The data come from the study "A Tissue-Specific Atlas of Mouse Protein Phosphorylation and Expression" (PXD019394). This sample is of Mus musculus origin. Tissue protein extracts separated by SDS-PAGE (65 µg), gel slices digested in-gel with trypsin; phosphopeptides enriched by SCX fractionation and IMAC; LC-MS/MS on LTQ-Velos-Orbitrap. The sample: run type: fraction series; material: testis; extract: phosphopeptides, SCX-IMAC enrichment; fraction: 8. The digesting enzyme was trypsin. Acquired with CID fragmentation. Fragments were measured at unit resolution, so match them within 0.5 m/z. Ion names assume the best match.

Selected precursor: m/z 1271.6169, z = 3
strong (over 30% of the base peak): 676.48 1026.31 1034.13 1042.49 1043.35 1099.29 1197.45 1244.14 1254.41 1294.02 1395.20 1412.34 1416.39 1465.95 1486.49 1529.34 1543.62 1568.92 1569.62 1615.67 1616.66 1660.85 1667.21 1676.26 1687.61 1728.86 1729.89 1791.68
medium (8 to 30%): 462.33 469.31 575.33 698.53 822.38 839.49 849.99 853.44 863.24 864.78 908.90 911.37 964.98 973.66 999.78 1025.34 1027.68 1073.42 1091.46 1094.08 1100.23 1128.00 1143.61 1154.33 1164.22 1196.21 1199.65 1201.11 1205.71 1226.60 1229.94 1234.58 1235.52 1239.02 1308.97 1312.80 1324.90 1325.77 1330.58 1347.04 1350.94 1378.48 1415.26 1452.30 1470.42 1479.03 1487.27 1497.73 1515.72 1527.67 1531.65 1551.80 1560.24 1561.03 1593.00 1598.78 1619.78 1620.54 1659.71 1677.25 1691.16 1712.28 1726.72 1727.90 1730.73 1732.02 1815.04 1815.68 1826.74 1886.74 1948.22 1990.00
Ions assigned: y4 462.33; y5 575.33; y6 676.48; y7-NH3 822.38; y7 839.49; b18++ 964.98; y9 1025.34; y19++ 1042.49; y21++ 1143.61; y10 1154.33; b22++ 1164.22; b23++ 1244.14; y24++ 1308.97; b25++ 1330.58; b27++ 1452.30; y13 1486.49; b14 1527.67; b29-H2O++ 1560.24; b29++ 1569.62; y14 1615.67; y14 isotope 1616.66; b30++ 1619.78; b31++ 1676.26; b32++ or y31++ 1726.72; b33++ 1791.68
Suggested sequence: AMASINERPIIFALSN[Deamidated]PTAQAEC[Carbamidomethyl]TAEDAYTLTEGR, tentative; alternatively AMASINERPIIFALSNPTAQ[Deamidated]AEC[Carbamidomethyl]TAEDAYTLTEGR, doubtful; alternatively AMASIN[Deamidated]ERPIIFALSNPTAQAEC[Carbamidomethyl]TAEDAYTLTEGR, doubtful
These differ only in where the modification sits.